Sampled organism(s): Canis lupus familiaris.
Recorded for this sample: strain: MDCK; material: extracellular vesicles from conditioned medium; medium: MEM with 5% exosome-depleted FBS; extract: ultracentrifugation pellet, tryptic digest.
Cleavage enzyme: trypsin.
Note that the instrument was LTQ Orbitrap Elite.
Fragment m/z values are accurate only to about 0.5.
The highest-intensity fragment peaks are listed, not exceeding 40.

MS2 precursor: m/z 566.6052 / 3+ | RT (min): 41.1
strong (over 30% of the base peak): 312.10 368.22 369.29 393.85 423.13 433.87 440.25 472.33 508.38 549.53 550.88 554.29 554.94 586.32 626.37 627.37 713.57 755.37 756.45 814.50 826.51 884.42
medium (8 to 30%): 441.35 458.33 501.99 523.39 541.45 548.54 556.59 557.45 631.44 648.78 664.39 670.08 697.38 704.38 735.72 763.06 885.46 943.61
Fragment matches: {"312.10": "y2", "440.25": "y3", "626.37": "y4", "755.37": "y5", "884.42": "y6", "556.59": "y8++", "586.32": "b4", "814.50": "b6", "943.61": "b7", "472.33": "b7++", "697.38": "b5-H2O", "441.35": "y3 isotope", "756.45": "y5 isotope", "885.46": "y6 isotope"}
Matches:
* (cam)-RKEDEVEEWQHR (50%)
* RK(cam)EDEVEEWQHR (10%)
* RKED(cam)EVEEWQHR (5%)
The site of the modification is ambiguous.